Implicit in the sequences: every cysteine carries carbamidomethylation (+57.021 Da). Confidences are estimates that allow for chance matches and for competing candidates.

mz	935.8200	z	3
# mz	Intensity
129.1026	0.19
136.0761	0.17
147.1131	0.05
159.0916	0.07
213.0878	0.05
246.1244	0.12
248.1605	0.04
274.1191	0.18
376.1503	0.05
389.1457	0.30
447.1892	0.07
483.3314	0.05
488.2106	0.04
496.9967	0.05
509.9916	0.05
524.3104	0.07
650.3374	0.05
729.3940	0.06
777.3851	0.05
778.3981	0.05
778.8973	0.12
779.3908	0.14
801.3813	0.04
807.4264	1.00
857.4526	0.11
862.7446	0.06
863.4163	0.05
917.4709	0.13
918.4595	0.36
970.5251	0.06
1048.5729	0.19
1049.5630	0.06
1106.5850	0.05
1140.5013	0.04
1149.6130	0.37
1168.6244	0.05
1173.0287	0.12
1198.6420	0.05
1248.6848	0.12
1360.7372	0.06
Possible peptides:
#1 SWDVKLGALGGNTQEVTLQPGEYITK at M+1, probability 90%
Intensity explained: 78% | Bonds covered: 14 of 25 | Measured neutral mass: 2804.438 Da (M+1 peak) | Residues whose order the peaks leave open: S1-W2, K5-L6, G7-A8, G10-T13, Q14-E15, L18-Q19, P20-E22, Y23-I24
Peak labels: 807.4264: y7, 1149.6130: y10, 918.4595: y8-NH3, 389.1457: b3, 1048.5729: y9, 129.1026: y1-H2O, 274.1191: b2, 136.0761: immonium Y, 917.4709: y8-H2O, 246.1244: a2, 778.8973: b15^2, 1248.6848: y11, 857.4526: b8, 159.0916: immonium W, 447.1892: int. PGEY, 524.3104: y4, 970.5251: b9, 729.3940: b6, 650.3374: b13^2, 147.1131: y1, 488.2106: b4, 248.1605: y2

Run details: Taxonomy: Homo sapiens. Which fragmentation method? HCD.